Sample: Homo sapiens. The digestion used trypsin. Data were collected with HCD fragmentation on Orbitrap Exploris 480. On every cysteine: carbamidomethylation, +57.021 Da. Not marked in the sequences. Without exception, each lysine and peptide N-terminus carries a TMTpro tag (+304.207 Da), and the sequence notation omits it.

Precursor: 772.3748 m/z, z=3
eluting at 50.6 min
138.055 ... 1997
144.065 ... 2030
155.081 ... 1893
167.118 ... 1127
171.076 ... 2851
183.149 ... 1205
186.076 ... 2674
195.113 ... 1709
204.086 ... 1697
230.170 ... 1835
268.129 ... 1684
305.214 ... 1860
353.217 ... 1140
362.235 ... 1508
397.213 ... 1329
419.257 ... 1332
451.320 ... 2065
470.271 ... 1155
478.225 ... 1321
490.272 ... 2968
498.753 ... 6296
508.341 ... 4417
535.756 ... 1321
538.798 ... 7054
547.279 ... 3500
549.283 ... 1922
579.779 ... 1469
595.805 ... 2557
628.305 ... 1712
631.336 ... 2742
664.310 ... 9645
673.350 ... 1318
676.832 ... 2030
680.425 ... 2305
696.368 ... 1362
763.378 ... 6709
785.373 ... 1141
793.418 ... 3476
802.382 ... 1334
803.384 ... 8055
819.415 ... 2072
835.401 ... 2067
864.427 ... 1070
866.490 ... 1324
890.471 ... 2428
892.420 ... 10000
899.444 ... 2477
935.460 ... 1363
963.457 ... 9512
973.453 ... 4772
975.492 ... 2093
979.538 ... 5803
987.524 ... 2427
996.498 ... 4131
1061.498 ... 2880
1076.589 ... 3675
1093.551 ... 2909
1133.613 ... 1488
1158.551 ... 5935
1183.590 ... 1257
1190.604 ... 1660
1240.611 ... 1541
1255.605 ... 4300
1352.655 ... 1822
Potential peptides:
1. EDDVEAPPPPEPT(+365.13)PR, 90%
PTMs: O-linked sugar of composition HexNAc1Hex1 on T13
Formula: C93[13C]7H156N20[15N]2O40
Error: +0.0 ppm
Explained intensity: 35%
Order not shown by the fragments: E1-D2, P10-E11, P12-R15
Marked peaks:
y(4) 470.271
y(6) 696.368
y(7) 793.418
y(7)^2 397.213
y(8) 890.471
y(9) 987.524
b(2) 549.283
b(3) 664.310
b(4) 763.378
b(5) 892.420
b(6) 963.457
a(5) 864.427
a(6) 935.460
oxonium HexNAc fragment 138.055
oxonium HexNAc fragment 144.065
oxonium HexNAc-H2O 186.076
oxonium HexNAc 204.086
Y0^2 975.492
cleaved tag 305.214